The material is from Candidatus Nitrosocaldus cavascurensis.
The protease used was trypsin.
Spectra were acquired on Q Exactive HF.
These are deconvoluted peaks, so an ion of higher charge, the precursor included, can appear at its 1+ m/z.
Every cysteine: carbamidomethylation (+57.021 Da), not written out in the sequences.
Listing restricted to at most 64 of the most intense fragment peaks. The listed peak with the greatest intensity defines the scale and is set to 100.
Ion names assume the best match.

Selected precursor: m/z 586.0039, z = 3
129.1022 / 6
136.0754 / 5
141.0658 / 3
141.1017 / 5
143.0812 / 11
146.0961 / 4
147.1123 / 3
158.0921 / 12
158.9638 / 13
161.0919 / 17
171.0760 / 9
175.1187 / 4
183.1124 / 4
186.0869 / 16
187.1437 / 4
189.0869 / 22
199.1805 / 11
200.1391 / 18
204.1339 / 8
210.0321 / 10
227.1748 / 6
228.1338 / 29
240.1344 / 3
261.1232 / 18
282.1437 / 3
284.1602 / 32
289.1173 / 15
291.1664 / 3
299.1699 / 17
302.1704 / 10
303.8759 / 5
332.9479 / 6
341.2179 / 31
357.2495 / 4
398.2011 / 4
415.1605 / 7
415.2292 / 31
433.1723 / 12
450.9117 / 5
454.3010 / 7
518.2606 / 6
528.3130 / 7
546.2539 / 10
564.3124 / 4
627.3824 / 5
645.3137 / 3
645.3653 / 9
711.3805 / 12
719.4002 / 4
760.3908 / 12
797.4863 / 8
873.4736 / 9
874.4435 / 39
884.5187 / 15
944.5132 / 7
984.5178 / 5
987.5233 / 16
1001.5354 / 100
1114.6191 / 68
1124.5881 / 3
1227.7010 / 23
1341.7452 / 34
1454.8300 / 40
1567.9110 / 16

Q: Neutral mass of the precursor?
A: Computed: 1754.990 Da. Method: (m/z − 1.00728) × 3.

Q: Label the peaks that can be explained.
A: 147.1123 (y1); 204.1339 (y2); 291.1664 (y3); 645.3653 (y6); 760.3908 (y7); 873.4736 (y8); 944.5132 (y9); 1001.5354 (y10); 1114.6191 (y11); 1227.7010 (y12); 1341.7452 (y13); 1454.8300 (y14); 1567.9110 (y15); 189.0869 (b2); 302.1704 (b3); 129.1022 (y1-18); 984.5178 (y10-17); 719.4002 (y14-17(2+)); 171.0760 (b2-18); 284.1602 (b3-18); 161.0919 (a2); 199.1805 (LL-28 internal); 200.1391 (LN-28 internal); 227.1748 (LL internal); 228.1338 (LN internal); 341.2179 (LLN internal); 454.3010 (LLNL internal)

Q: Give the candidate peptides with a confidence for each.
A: STLLNLLGALDRPTSGK, 0.99

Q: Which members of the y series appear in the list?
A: y1, y2, y3, y6, y7, y8, y9, y10, y11, y12, y13, y14 and y15.

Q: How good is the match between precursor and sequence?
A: +0.5 ppm, based on a calculated m/z of 586.0036.

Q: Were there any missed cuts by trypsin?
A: None present.

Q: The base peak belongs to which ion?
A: For m/z 1001.5354, the assignment is y10: the last 10 residues (GALDRPTSGK), charge 1+.